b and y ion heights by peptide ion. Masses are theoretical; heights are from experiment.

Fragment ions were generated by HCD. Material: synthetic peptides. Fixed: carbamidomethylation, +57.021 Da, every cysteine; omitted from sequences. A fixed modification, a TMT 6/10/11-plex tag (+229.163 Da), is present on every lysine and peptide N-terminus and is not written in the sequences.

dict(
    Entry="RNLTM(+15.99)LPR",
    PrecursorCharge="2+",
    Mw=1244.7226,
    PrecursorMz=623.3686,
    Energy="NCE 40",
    data={
    175.119: (100, "y1"),
    272.172: (67, "y2"),
    357.727: (16, "b4²⁺"),
    385.256: (45, "y3"),
    386.271: (42, "b1"),
    431.244: (21, "b5²⁺"),
    487.786: (5, "b6²⁺"),
    500.314: (38, "b2"),
    613.398: (10, "b3"),
    714.446: (16, "b4"),
    860.466: (8, "y7"),
    861.481: (8, "b5"),
    974.565: (5, "b6")
}
)

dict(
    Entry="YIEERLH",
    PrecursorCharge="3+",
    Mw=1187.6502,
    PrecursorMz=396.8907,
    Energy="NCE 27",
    data={
    156.077: (77, "y1"),
    213.135: (10, "y3²⁺"),
    277.656: (73, "y4²⁺"),
    342.177: (5, "y5²⁺"),
    393.234: (98, "b1"),
    398.719: (5, "y6²⁺"),
    425.262: (14, "y3"),
    460.756: (100, "b5²⁺"),
    506.318: (53, "b2"),
    517.298: (25, "b6²⁺"),
    554.305: (37, "y4"),
    635.360: (53, "b3"),
    683.347: (33, "y5"),
    764.403: (7, "b4"),
    796.431: (8, "y6")
}
)

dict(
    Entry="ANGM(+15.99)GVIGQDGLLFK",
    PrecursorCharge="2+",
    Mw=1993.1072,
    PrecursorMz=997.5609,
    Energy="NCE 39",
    data={
    301.207: (34, "b1"),
    376.276: (100, "y1"),
    415.250: (22, "b2"),
    472.272: (18, "b3"),
    523.344: (62, "y2"),
    636.428: (35, "y3"),
    676.329: (8, "b5"),
    749.512: (7, "y4"),
    775.397: (11, "b6"),
    806.534: (62, "y5"),
    888.481: (8, "b7"),
    921.561: (10, "y6"),
    1049.619: (4, "y7"),
    1106.641: (19, "y8"),
    1219.725: (11, "y9"),
    1375.815: (5, "y11")
}
)

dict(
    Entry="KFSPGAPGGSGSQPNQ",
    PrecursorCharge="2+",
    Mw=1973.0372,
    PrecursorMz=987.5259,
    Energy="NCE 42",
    data={
    147.076: (17, "y1"),
    261.119: (66, "y2"),
    358.172: (80, "y3"),
    486.231: (1, "y4"),
    587.428: (100, "b1"),
    600.861: (11, "b8²⁺"),
    629.371: (13, "b9²⁺"),
    672.887: (9, "b10²⁺"),
    701.398: (8, "b11²⁺"),
    734.497: (47, "b2"),
    744.914: (5, "b12²⁺"),
    808.943: (2, "b13²⁺"),
    821.529: (53, "b3"),
    918.581: (2, "b4"),
    928.412: (2, "y10"),
    975.603: (39, "b5"),
    1046.640: (42, "b6"),
    1200.714: (4, "b8"),
    1257.736: (3, "b9"),
    1344.768: (2, "b10"),
    1401.789: (2, "b11"),
    1488.821: (2, "b12")
}
)

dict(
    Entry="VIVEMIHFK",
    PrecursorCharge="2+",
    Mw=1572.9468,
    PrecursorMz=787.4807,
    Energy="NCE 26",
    data={
    329.239: (70, "b1"),
    376.276: (46, "y1"),
    442.323: (100, "b2"),
    523.344: (13, "y2"),
    541.391: (9, "b3"),
    660.403: (13, "y3"),
    670.434: (13, "b4"),
    801.474: (7, "b5"),
    914.558: (13, "b6"),
    1033.570: (7, "y6"),
    1051.617: (6, "b7"),
    1132.639: (27, "y7"),
    1198.686: (8, "b8"),
    1245.723: (19, "y8")
}
)

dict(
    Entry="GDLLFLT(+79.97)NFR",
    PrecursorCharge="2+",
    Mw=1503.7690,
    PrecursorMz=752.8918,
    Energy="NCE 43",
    data={
    175.119: (60, "y1"),
    287.192: (11, "b1"),
    322.187: (18, "y2"),
    402.219: (100, "b2"),
    436.230: (12, "y3"),
    515.303: (74, "b3"),
    628.387: (88, "b4"),
    775.455: (42, "b5"),
    888.539: (6, "b6")
}
)

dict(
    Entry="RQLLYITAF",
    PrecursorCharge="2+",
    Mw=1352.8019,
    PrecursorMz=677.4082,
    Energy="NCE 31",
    data={
    166.086: (17, "y1"),
    237.123: (16, "y2"),
    338.171: (5, "y3"),
    370.753: (11, "b4²⁺"),
    386.271: (3, "b1"),
    452.284: (51, "b5²⁺"),
    508.826: (57, "b6²⁺"),
    514.330: (2, "b2"),
    559.350: (100, "b7²⁺"),
    594.869: (60, "b8²⁺"),
    627.414: (3, "b3"),
    740.498: (15, "b4"),
    903.561: (39, "b5"),
    1016.645: (28, "b6"),
    1117.693: (13, "b7"),
    1188.730: (6, "b8")
}
)

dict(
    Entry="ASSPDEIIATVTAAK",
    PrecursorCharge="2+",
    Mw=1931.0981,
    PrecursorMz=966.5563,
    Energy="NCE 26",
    data={
    301.207: (37, "b1"),
    376.276: (61, "y1"),
    388.239: (25, "b2"),
    447.313: (45, "y2"),
    475.271: (92, "b3"),
    518.350: (30, "y3"),
    619.398: (63, "y4"),
    687.351: (100, "b5"),
    718.466: (25, "y5"),
    816.394: (33, "b6"),
    819.514: (36, "y6"),
    890.551: (53, "y7"),
    929.478: (48, "b7"),
    1003.635: (43, "y8"),
    1042.562: (35, "b8"),
    1116.719: (15, "y9"),
    1214.647: (11, "b10"),
    1245.762: (38, "y10"),
    1313.715: (11, "b11"),
    1457.841: (27, "y12"),
    1485.800: (6, "b13"),
    1544.873: (7, "y13"),
    1631.905: (5, "y14")
}
)